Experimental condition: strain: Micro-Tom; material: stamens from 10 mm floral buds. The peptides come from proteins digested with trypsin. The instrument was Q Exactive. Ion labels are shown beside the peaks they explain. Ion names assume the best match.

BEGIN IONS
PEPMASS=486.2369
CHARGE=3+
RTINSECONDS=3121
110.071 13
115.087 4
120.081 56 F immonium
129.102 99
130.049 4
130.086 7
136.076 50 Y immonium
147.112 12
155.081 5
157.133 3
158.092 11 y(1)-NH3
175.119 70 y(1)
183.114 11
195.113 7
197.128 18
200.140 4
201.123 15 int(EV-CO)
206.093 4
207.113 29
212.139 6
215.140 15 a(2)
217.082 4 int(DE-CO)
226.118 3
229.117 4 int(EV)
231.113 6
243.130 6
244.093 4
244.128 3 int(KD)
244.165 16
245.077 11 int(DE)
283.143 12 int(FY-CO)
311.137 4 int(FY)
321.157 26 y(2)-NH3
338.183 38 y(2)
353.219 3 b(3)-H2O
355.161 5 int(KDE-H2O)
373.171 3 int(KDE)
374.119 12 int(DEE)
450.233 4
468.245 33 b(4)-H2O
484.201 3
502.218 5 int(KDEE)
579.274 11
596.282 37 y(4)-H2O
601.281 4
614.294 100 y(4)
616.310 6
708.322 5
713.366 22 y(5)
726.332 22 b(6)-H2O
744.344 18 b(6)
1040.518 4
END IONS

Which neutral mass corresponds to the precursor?
Applying (m/z − 1.00728) × 3 yields 1455.689 Da.

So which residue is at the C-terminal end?
Arginine, i.e. R.

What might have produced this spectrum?
ELKDEEVEFYR (99%)

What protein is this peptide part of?
methionine--tRNA ligase (A0A3Q7I1F3), residues 574 to 584.